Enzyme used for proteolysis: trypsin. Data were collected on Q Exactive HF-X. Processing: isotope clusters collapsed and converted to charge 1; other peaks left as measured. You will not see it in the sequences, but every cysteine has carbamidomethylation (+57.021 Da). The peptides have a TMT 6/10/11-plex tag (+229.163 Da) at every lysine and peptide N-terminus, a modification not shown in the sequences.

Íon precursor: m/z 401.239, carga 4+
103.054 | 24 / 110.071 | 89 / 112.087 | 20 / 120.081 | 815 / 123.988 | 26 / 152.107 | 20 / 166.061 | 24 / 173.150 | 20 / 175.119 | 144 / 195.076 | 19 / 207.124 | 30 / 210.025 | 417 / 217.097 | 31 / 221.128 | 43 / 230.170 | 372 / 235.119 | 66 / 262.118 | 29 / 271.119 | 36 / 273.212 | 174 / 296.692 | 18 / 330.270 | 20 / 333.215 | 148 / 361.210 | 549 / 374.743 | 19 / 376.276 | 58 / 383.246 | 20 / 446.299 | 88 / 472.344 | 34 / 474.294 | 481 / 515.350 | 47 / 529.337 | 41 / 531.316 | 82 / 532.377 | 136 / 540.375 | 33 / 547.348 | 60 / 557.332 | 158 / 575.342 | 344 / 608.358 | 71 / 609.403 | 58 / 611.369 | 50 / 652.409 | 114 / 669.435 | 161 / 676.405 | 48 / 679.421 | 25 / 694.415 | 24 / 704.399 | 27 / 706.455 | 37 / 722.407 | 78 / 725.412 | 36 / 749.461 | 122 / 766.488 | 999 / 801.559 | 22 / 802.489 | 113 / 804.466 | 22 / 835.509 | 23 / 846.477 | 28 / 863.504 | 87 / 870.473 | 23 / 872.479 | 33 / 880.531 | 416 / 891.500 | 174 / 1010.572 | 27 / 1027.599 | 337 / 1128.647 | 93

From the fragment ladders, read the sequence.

With m/z 401.239 and charge 4+, the precursor has a neutral mass of 1600.927 Da.

From the C-terminus, the y series, with water plus one proton (19.018) as its origin:
y1 175.119: +156.101 = R
y2 532.377: +357.258 = K(+229.16)
y3 669.435: +137.058 = H
y4 766.488: +97.053 = P
y5 880.531: +114.043 = N
y6 1027.599: +147.068 = F
y7 1128.647: +101.048 = T
From the final y ion to the whole peptide (MH+): 473.29 = a gap, perhaps F + P, or L/I + M, after taking off the terminal +229.16

Start at 1.007 (a proton) and follow the b series from the N-terminus:
b1 361.210: +360.203 = M with the terminal +229.16
b2 474.294: +113.084 = L/I
b3 575.342: +101.048 = T
b4 722.407: +147.065 = F

The peptide assignment is MLTFNPHKR, for which the calculated mass is 1600.928 Da. Note that the steps do not separate L from I.

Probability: 99%
Fragment assignments: 175.119 -> y1, 532.377 -> y2, 669.435 -> y3, 766.488 -> y4, 880.531 -> y5, 1027.599 -> y6, 1128.647 -> y7, 361.210 -> b1, 474.294 -> b2, 575.342 -> b3, 722.407 -> b4, 515.350 -> y2-NH3, 652.409 -> y3-NH3, 749.461 -> y4-NH3, 863.504 -> y5-NH3, 1010.572 -> y6-NH3, 557.332 -> b3-H2O, 704.399 -> b4-H2O, 333.215 -> a1, 446.299 -> a2, 547.348 -> a3, 694.415 -> a4, 207.124 -> int. PH-CO, 235.119 -> int. PH, 262.118 -> int. FN, 110.071 -> immonium H, 112.087 -> immonium R-NH3, 120.081 -> immonium F, 230.170 -> cleaved tag